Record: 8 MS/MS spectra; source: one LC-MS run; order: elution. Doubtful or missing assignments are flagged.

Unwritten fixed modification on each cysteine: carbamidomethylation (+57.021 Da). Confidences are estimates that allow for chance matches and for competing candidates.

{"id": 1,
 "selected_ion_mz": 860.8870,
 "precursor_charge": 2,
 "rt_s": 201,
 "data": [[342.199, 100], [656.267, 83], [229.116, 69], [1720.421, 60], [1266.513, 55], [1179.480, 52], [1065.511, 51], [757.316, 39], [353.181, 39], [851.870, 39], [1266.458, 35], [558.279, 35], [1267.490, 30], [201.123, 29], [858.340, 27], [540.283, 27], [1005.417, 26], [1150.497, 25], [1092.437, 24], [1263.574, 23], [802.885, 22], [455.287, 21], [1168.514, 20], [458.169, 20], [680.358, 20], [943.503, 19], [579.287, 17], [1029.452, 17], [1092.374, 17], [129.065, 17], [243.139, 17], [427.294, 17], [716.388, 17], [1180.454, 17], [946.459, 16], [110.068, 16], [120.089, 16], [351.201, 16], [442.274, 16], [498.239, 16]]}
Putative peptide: VELLSSSM(ox)TTPTSS(ph)GK (confidence 0.55) or VELLSSSM(ox)TTPTS(ph)SGK (confidence 0.35) or VELLSSSM(ox)TTPT(ph)SSGK (confidence 0.05)
The site of the modification is ambiguous.
Peaks accounted for under the best match:
mz,ion
201.123,a2
229.116,b2
342.199,b3
427.294,a4
455.287,b4
458.169,y4
558.279,y6-H3PO4
656.267,y6
716.388,b7
757.316,y7
851.870,precursor-H2O++
946.459,b9-H2O
1065.511,b10
1092.437,y10
1168.514,y12-H3PO4
1179.480,y11
1266.513,y12

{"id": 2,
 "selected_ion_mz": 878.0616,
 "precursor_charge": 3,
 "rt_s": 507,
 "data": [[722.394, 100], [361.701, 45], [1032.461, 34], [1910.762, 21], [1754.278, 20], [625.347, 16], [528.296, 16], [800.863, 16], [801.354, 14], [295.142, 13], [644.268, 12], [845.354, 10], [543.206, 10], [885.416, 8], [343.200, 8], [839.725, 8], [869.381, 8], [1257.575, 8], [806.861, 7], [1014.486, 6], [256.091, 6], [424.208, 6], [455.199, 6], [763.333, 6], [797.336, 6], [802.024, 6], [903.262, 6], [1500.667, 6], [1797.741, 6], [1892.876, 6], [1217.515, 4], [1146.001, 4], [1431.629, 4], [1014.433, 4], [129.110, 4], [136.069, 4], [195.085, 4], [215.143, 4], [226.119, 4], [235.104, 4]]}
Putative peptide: IQTPQDSDFPQSSS(ph)PSQPPPQQR (confidence 0.60) or IQTPQDSDFPQSSSPS(ph)QPPPQQR (confidence 0.10) or IQTPQDSDFPQSS(ph)SPSQPPPQQR (confidence 0.10)
The site of the modification is ambiguous.
Peaks accounted for under the best match:
mz,ion
226.119,int PQ
343.200,b3
361.701,y6++
528.296,y4
543.206,int PQDSD
625.347,y5
722.394,y6
800.863,y14++
1014.433,b9-H2O
1032.461,b9
1257.575,b11
1431.629,b13
1500.667,b14-H3PO4
1910.762,b17

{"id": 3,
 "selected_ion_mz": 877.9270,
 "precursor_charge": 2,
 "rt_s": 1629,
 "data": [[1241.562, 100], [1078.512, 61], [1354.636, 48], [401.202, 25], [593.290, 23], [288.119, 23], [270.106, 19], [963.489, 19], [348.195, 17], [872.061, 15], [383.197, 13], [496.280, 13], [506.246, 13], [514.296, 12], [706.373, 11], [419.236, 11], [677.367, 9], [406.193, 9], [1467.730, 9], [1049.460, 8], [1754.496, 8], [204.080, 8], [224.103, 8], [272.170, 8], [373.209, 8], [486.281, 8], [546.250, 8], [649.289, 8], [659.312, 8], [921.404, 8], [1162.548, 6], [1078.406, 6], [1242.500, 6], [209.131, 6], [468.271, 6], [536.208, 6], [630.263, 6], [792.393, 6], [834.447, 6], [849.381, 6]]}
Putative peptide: ESALLYDEQLSSASNK (confidence 0.99)
Peaks accounted for:
mz,ion
270.106,b3-H2O
288.119,b3
373.209,a4
383.197,b4-H2O
401.202,b4
496.280,b5-H2O
514.296,b5
593.290,y6
706.373,y7
792.393,b7
834.447,y8
921.404,b8
963.489,y9
1049.460,b9
1078.512,y10
1162.548,b10
1241.562,y11
1354.636,y12
1467.730,y13

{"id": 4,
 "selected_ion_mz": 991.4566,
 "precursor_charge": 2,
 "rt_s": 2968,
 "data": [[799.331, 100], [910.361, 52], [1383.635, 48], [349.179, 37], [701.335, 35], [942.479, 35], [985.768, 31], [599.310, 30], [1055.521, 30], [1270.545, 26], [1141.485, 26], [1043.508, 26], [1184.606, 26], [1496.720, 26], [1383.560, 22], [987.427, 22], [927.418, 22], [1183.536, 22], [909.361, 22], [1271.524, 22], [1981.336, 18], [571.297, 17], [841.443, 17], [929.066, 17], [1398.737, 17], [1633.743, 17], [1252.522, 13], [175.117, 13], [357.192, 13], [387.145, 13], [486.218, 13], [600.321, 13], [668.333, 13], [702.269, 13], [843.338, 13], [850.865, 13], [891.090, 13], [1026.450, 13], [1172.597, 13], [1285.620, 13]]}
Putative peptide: AEGEVILEDVQPS(ph)SVSSR (confidence 0.60) or AEGEVILEDVQPSS(ph)VSSR (confidence 0.30) or AEGEVILEDVQPSSVSS(ph)R (confidence 0.05)
The site of the modification is ambiguous.
Peaks accounted for under the best match:
mz,ion
175.117,y1
349.179,y3
387.145,b4
486.218,b5
599.310,b6
702.269,y6
799.331,y7
841.443,b8
910.361,y8-NH3
942.479,precursor-H3PO4++
1026.450,y9
1043.508,y10-H3PO4
1055.521,b10
1141.485,y10
1252.522,y11-H2O
1270.545,y11
1285.620,y12-H3PO4
1383.635,y12
1398.737,y13-H3PO4
1496.720,y13
1633.743,b15

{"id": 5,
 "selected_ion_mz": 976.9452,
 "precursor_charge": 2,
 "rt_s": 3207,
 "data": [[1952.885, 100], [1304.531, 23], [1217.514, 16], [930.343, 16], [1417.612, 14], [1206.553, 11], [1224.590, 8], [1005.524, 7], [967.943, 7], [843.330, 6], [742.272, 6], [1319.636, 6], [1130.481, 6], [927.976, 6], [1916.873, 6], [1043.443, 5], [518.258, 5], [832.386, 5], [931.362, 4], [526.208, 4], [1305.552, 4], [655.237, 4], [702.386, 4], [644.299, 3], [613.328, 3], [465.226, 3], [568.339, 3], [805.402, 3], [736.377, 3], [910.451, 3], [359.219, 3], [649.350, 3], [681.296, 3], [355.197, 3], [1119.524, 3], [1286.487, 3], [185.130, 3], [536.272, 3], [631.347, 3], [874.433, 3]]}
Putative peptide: AISTYLSSSLSTSES(ph)PSR (confidence 0.70) or AISTYLSSSLSTSESPS(ph)R (confidence 0.30)
The site of the modification is ambiguous.
Peaks accounted for under the best match:
mz,ion
185.130,b2
355.197,b4-H2O
518.258,b5-H2O
526.208,y4
536.272,b5
631.347,b6-H2O
644.299,y6-H3PO4
649.350,b6
655.237,y5
736.377,b7
742.272,y6
805.402,b8-H2O
832.386,y8-H3PO4
843.330,y7
910.451,b9
927.976,precursor-H3PO4++
930.343,y8
967.943,precursor-H2O++
1005.524,b10-H2O
1043.443,y9
1119.524,y11-H3PO4
1130.481,y10
1206.553,y12-H3PO4
1217.514,y11
1304.531,y12
1319.636,y13-H3PO4
1417.612,y13
1952.885,precursor

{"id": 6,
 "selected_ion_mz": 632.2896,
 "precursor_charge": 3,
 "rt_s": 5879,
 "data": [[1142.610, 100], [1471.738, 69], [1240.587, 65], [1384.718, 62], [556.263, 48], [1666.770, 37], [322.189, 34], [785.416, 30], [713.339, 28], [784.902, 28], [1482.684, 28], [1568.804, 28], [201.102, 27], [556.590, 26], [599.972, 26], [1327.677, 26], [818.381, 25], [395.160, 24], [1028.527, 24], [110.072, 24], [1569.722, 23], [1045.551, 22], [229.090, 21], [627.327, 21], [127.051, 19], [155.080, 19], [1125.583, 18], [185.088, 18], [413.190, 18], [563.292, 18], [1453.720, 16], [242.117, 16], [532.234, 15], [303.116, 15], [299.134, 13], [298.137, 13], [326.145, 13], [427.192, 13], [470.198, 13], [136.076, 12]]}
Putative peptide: GGGGPSGGQPPLSSNRS(ph)FR (confidence 0.55) or GGGGPSGGQPPLS(ph)SNRSFR (confidence 0.20) or GGGGPSGGQPPLSS(ph)NRSFR (confidence 0.20)
The site of the modification is ambiguous.
Peaks accounted for under the best match:
mz,ion
155.080,int GP
229.090,b4
299.134,int GGPS
322.189,y2
326.145,b5
395.160,b6-H2O
427.192,int PSGGQ
470.198,b7
713.339,y12++
784.902,y15-H3PO4++
1045.551,y9-H3PO4
1142.610,y10-H3PO4
1240.587,y10
1327.677,y12-H3PO4
1384.718,y13-H3PO4
1471.738,y14-H3PO4
1482.684,y13
1568.804,y15-H3PO4
1569.722,y14
1666.770,y15

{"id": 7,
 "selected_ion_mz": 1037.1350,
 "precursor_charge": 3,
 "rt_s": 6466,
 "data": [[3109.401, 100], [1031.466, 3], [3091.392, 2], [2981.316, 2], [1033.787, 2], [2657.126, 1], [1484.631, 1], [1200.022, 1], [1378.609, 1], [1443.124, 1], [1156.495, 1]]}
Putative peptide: KPQVEESYGSGYGSRPQGGEEYGSAGYGGR (confidence 0.60)
Peaks accounted for:
mz,ion
1031.466,precursor-NH3+++
1156.495,y23++
1200.022,y24++
1378.609,y27++
1484.631,y15
2657.126,y26
2981.316,y29
3109.401,precursor

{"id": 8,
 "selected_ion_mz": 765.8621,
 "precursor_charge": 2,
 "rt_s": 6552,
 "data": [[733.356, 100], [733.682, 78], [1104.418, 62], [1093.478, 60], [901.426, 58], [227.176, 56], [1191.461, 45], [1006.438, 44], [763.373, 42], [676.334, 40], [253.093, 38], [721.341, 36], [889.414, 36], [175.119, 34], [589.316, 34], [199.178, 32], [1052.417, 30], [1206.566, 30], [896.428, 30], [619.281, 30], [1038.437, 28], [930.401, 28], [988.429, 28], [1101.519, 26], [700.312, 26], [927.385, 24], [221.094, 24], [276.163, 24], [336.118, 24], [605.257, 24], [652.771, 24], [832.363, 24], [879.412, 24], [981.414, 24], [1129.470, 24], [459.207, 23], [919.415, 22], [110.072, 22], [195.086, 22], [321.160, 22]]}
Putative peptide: LLLSSS(ph)SSSANSAAR (confidence 0.55) or LLLSSSS(ph)SSANSAAR (confidence 0.40)
The site of the modification is ambiguous.
Peaks accounted for under the best match:
mz,ion
175.119,y1
199.178,a2
227.176,b2
589.316,y6
652.771,y13++
676.334,y7
700.312,y14-H2O++
763.373,y8
919.415,y10-H3PO4
1006.438,y11-H3PO4
1093.478,y12-H3PO4
1104.418,y11
1191.461,y12
1206.566,y13-H3PO4

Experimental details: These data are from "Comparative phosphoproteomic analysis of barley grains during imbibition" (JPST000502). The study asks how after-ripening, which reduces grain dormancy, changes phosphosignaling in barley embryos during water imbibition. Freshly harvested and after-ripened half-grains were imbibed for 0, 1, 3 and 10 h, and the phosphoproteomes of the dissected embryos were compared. Experimental condition: organism: Hordeum vulgare; strain: Golden Promise; material: embryo; extract: phosphopeptide enrichment (HAMMOC, titania). Digested with trypsin. Instrument for these spectra: TripleTOF 5600.